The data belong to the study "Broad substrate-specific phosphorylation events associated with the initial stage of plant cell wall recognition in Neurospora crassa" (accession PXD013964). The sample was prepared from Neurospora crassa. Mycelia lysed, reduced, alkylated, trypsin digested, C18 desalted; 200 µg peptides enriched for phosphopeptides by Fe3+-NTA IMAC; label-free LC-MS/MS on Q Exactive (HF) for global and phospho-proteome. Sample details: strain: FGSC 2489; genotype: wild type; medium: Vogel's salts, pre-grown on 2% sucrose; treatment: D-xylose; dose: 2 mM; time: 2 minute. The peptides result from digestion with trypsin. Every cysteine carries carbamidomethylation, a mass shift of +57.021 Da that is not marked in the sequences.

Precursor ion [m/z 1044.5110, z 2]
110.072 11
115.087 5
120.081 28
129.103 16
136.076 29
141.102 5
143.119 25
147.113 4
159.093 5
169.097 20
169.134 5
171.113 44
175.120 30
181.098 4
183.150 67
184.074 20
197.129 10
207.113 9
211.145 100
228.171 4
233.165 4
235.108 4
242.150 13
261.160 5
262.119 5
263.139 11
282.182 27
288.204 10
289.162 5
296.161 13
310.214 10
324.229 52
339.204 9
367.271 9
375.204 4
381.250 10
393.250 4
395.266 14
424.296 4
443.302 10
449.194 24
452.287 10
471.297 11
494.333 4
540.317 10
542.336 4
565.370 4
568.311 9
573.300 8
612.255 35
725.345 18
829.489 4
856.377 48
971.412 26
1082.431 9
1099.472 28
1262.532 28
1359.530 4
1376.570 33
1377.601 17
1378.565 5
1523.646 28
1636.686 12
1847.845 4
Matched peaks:
imm(F)	120.081
imm(Y)	136.076
internal AP-CO	141.102
a_2	143.119
internal AP	169.097
b_2	171.113
y_1	175.120
internal PL-CO	183.150
internal PL	211.145
internal LF-CO	233.165
b_3	242.150
internal LF	261.160
internal FN	262.119
internal APL	282.182
y_2	289.162
internal PLL	324.229
b_4	339.204
internal LFN	375.204
internal VAPL	381.250
internal APLL	395.266
a_5	424.296
y_3	449.194
b_5	452.287
internal PLLF	471.297
b_6	565.370
y_4	612.255
y_5	725.345
y_6	856.377
y_7	971.412
y_8-NH3	1082.431
y_8	1099.472
y_9	1262.532
y_10-NH3	1359.530
y_10	1376.570
y_11	1523.646
Candidate sequences:
#1 AVAPLLFNYQDMLYCNR (confidence 0.99)
PTMs: only the fixed ones; Theoretical neutral mass: 2086.9969 Da; Error: +5.1 ppm; Matched intensity: 77%; Backbone bonds with an ion: 15 of 16; From protein: U3 small nucleolar RNA-associated protein 25 (utp25, Q9P749)